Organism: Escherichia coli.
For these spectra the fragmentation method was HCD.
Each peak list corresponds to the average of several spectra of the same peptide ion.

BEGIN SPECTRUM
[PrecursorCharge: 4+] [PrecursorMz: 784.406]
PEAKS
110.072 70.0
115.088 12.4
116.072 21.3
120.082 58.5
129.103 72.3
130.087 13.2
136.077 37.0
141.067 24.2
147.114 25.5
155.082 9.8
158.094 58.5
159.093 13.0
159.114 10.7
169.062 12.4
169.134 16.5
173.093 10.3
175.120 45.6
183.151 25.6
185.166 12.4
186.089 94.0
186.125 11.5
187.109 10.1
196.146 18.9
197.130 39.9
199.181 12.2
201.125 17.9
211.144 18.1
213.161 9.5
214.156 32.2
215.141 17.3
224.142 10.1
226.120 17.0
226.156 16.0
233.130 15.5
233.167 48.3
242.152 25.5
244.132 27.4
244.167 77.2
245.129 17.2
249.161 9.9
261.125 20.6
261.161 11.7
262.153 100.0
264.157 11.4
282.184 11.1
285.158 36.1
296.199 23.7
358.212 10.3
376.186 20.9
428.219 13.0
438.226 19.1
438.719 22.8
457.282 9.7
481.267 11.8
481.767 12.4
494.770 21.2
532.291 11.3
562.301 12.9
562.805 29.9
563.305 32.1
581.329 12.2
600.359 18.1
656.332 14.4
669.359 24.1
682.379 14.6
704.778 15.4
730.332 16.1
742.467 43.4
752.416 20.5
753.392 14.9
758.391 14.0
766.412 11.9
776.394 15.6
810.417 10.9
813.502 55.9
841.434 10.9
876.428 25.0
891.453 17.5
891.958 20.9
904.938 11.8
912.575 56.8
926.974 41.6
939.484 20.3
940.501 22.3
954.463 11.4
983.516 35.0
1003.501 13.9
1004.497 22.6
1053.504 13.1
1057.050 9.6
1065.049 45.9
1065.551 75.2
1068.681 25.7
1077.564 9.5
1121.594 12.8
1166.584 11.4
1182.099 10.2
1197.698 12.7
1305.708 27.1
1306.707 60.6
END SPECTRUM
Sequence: QLAEKADHIYLATDLDREGEAIAWHLR
Reliability: 0.90
Modified residues: none | Chemical formula: C139H216N40O43 | Calculated monoisotopic mass: 3133.5945 Da | Share of listed intensity explained: 28%
Identified fragments: 110.072 -> immonium H, 136.077 -> immonium Y, 158.094 -> y1-17, 159.093 -> immonium W, 175.120 -> y1, 214.156 -> a2, 224.142 -> b2-18, 242.152 -> b2, 438.226 -> b8-18^2, 438.719 -> b8-17^2, 494.770 -> b9-18^2, 669.359 -> y11^2, 682.379 -> y5, 776.394 -> b14-18^2, 876.428 -> b8-17, 891.453 -> y15^2, 891.958 -> y15^2 iso1, 926.974 -> y16^2, 983.516 -> y17^2, 1065.049 -> y18^2, 1065.551 -> y18^2 iso1, 1121.594 -> y19^2